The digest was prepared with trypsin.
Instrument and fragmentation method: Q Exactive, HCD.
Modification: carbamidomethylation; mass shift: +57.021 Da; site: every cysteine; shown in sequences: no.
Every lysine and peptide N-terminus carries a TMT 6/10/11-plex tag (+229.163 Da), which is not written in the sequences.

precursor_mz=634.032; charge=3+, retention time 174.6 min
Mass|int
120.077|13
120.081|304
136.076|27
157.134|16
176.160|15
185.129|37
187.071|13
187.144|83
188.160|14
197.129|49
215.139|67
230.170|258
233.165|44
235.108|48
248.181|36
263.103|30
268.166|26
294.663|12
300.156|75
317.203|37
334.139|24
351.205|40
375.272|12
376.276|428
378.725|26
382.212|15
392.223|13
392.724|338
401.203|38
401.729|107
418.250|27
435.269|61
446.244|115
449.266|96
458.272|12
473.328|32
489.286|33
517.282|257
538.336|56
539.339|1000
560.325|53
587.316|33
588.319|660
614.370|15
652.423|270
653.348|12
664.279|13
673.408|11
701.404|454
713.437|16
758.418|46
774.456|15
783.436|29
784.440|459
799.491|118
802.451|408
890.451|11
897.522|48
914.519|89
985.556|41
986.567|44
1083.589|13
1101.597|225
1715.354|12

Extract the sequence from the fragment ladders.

The precursor is at m/z 634.032, its charge is 3+, and its neutral mass is 1899.074 Da.

y fragments, read from the C-terminus, starting with one water and one proton (19.018):
y1 376.276: +357.258 = K(+229.16)
y2 539.339: +163.063 = Y
y3 652.423: +113.084 = L/I
y4 799.491: +147.068 = F
y5 914.519: +115.028 = D
y6 985.556: +71.037 = A
What remains between the final y ion and the whole peptide (MH+)? 914.53 = an open gap

The b series is read from the N-terminus and starts from a proton (1.007):
b1 317.203: +316.196 = S with the terminal +229.16
b2 446.244: +129.041 = E
b3 517.282: +71.038 = A
b4 588.319: +71.037 = A
b5 701.404: +113.085 = L/I
b6 802.451: +101.047 = T
b8 986.567: +184.116 = possibly A + L/I
b9 1101.597: +115.030 = D

Given the precursor mass, the b ion at 802.451 and the y ion at 985.556 break bonds that are 113.08 apart: L/I

Matched to SEAALTLADFIYK, 1899.076 Da calc. The mass differences alone cannot distinguish L from I.

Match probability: 0.99
Assignments: y(1) (376.276) | y(2) (539.339) | y(3) (652.423) | y(4) (799.491) | y(5) (914.519) | y(6) (985.556) | b(1) (317.203) | b(2) (446.244) | b(3) (517.282) | b(4) (588.319) | b(5) (701.404) | b(6) (802.451) | b(8) (986.567) | b(9) (1101.597) | y(12)-H2O^2+ (783.436) | b(6)-H2O (784.440) | b(7)-H2O (897.522) | b(9)-H2O (1083.589) | a(2) (418.250) | a(3) (489.286) | a(4) (560.325) | a(5) (673.408) | a(6) (774.456) | int. AL-CO (157.134) | int. AL (185.129) | int. AD (187.071) | int. LT-CO (187.144) | int. LT-H2O (197.129) | int. LT (215.139) | int. DF-CO (235.108) | int. DF (263.103) | int. LAD (300.156) | int. ADF (334.139) | int. TLAD (401.203) | immonium F (120.081) | immonium Y (136.076) | intact tag (230.170)